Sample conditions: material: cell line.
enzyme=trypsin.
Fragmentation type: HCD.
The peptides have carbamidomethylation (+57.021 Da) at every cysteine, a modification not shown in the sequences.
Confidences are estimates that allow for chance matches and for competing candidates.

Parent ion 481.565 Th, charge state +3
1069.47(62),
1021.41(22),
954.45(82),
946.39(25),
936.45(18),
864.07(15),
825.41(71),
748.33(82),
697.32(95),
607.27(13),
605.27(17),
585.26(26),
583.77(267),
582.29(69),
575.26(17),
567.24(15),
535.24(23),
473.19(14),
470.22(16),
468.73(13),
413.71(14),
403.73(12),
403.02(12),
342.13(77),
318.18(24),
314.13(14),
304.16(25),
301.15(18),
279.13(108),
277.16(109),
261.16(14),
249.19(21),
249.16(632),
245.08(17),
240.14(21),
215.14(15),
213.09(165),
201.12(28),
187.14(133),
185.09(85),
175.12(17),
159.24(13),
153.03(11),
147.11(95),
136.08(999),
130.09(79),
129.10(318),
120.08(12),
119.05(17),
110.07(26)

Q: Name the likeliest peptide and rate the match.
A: {"YLPDEKDTYGNK": 0.99}

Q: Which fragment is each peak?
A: 129.10 (y1-H2O+) | 130.09 (y1-NH3+) | 136.08 (Imm-Y) | 147.11 (y1+) | 185.09 (PD-CO internal) | 213.09 (PD internal) | 245.08 (DE internal) | 249.16 (a2+) | 261.16 (y2+) | 277.16 (b2+) | 301.15 (y3-NH3+) | 318.18 (y3+) | 342.13 (PDE internal) | 468.73 (y8-H2O++) | 535.24 (y9++) | 575.26 (y10-NH3++) | 582.29 (y5+) | 583.77 (y10++) | 697.32 (y6+) | 825.41 (y7+) | 936.45 (y8-H2O+) | 954.45 (y8+) | 1069.47 (y9+)

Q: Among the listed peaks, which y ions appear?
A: y1, y2, y3, y5, y6, y7, y8, y9 and y10.